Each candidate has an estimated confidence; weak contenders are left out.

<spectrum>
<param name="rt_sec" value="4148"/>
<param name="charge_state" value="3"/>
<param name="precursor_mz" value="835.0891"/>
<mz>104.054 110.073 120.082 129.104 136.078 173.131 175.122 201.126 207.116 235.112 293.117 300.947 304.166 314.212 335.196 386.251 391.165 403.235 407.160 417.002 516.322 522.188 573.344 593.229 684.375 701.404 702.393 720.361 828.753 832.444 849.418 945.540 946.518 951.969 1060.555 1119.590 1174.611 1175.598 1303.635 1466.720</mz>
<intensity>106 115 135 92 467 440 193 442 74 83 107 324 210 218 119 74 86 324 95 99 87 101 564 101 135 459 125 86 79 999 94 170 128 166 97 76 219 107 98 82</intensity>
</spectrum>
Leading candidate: SIIYNEFVAYENDIMQGIVER (confident)
PTMs: none; Formula: C112H171N27O36S; Calculated mass: 2502.2101 Da; Share of listed intensity explained: 78%; Cleavages seen: 14 of 20; Order not shown by the fragments: S1-I2, Y4-E6, F7-A9, Y10-E11
Fragment ions: y1 (175.122); y2 (304.166); y3 (403.235); y4 (516.322); y5 (573.344); y6 (701.404); y7 (832.444); y8 (945.540); y9 (1060.555); y10 (1174.611); y12 (1466.720); b2 (201.126); b3 (314.212); b6 (720.361); y6-NH3 (684.375); b7-H2O (849.418); a2 (173.131); AY-CO internal (207.116); AY internal (235.112); YE internal (293.117); NEF internal (391.165); YNE internal (407.160); YEND internal (522.188); imm. M (104.054); imm. F (120.082); imm. Y (136.078)

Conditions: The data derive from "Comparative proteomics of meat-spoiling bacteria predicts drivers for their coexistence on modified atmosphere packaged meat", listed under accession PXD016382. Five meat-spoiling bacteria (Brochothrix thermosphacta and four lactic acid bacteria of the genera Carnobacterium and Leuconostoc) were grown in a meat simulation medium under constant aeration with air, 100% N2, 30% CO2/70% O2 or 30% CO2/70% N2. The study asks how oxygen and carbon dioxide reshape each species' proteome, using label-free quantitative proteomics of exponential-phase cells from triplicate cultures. Experimental condition: material: bacterial cells; medium: meat simulation medium; time: exponential growth phase. Protein cleavage by trypsin. The instrument in this experiment was Q Exactive HF-X; ions were fragmented by HCD.